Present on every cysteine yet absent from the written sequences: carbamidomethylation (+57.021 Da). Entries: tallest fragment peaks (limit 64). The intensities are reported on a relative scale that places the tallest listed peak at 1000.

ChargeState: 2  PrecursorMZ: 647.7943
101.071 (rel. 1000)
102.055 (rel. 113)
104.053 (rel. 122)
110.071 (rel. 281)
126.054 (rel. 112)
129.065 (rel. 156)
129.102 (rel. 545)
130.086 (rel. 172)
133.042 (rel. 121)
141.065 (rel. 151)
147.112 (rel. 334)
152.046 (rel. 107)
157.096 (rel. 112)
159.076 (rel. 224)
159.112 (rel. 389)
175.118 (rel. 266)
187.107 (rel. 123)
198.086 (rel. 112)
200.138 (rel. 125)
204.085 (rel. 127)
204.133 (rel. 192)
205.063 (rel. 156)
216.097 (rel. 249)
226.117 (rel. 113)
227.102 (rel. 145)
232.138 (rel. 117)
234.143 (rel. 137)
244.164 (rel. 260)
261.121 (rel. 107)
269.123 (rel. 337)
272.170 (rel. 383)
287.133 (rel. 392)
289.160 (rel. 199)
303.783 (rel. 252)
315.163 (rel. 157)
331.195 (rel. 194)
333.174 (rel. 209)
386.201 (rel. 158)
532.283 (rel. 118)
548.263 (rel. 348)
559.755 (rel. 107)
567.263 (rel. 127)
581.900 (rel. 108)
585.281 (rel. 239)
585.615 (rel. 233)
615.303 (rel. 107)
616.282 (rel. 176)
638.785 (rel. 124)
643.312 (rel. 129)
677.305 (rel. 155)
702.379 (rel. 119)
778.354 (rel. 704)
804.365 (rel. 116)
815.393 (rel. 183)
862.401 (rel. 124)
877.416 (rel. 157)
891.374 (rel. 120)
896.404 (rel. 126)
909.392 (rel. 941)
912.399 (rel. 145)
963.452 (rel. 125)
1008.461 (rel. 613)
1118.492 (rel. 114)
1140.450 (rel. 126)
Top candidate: ASQVMTESQEGK
P(correct): 0.90
Mods: none
Chemical formula: C51H87N15O22S
Calculated monoisotopic mass: 1293.5871 Da
Precursor error: -10.1 ppm
Protein match: EF-hand domain-containing family member B-like (LOC116293404, A0A6P8HLR3)
Residues: 160-171
Observed mass: 1293.574 Da
Residues the ladder does not order: A1-S2, S8-Q9
Ion assignments:
101.071,imm. Q
102.055,imm. E
104.053,imm. M
129.102,y(1)-H2O+
130.086,y(1)-NH3+
141.065,b(2)-H2O+
147.112,y(1)+
159.076,b(2)+
187.107,y(2)-NH3+
198.086,int(SQ-H2O)
204.133,y(2)+
216.097,int(SQ)
269.123,b(3)-H2O+
287.133,b(3)+
315.163,y(3)-H2O+
333.174,y(3)+
386.201,b(4)+
548.263,y(5)+
559.755,y(10)-H2O++
638.785,parent-H2O++
677.305,y(6)+
778.354,y(7)+
891.374,y(8)-H2O+
909.392,y(8)+
1008.461,y(9)+

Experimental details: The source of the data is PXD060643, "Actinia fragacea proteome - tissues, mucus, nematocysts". Source species: Actinia fragacea. Recorded for this sample: extract: SDT buffer protein extract, trypsin digest. Enzyme used for proteolysis: trypsin. MS/MS on Q Exactive HF, fragmentation by HCD.